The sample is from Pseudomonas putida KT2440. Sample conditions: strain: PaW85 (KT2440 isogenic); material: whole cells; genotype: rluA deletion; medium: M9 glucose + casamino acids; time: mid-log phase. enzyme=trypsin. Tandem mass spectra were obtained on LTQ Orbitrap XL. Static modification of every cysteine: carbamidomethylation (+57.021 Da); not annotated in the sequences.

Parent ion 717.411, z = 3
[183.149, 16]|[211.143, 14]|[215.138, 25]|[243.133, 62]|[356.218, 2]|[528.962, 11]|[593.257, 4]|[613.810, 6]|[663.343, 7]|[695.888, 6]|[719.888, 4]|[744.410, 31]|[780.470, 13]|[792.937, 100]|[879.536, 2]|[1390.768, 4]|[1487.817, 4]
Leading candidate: LELPLPPPGEDIVGQVHVIK
Estimated probability: 90%
Runners-up: none
Calculated mass: 2149.2147 Da | Backbone bonds with an ion: 7 of 19 | Observed mass: 2149.211 Da | Residues the ladder does not order: L1-E2, P4-L5, P8-I12, G14-K20
Interpreted peaks: 183.149 (internal LP-CO) | 211.143 (internal LP) | 215.138 (a2) | 243.133 (b2) | 356.218 (b3) | 593.257 (internal PPPGED) | 695.888 (y13 2+) | 744.410 (y14 2+) | 780.470 (y7) | 792.937 (y15 2+) | 879.536 (y8) | 1390.768 (y13) | 1487.817 (y14)